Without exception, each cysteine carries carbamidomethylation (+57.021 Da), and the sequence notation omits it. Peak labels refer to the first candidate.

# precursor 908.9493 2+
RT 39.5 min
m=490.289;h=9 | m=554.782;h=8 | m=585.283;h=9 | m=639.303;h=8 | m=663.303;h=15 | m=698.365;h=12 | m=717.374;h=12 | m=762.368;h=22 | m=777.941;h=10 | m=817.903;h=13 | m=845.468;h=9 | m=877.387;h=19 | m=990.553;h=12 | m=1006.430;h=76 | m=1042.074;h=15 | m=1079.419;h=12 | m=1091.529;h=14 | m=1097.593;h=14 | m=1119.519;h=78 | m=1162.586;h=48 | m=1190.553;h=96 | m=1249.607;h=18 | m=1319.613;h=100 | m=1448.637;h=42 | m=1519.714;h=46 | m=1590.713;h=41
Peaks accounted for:
663.303	y5
762.368	y6
877.387	y7
1006.430	y8
1119.519	y9
1190.553	y10
1319.613	y11
1448.637	y12
1590.713	y14
698.365	b7
Candidate peptides: {"LLAAEEAIEDVEETER": "99%"}
Chemical formula: C76H125N19O32; Monoisotopic mass: 1815.8738 Da; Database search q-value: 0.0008; Neutral mass: 1815.884 Da; Cleavage: one end was not made by the enzyme

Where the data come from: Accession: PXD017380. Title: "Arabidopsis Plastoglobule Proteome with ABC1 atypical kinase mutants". The sample originates from Arabidopsis thaliana. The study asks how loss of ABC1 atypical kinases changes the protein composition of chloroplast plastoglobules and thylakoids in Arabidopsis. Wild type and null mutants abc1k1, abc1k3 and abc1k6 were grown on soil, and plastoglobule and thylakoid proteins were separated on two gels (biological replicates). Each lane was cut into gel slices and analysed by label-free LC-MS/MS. Sample details: strain: Col-0; time: 2.5 weeks growth; medium: soil, 16 hour photoperiod. The sample was digested using trypsin. Analysis was carried out on Q Exactive.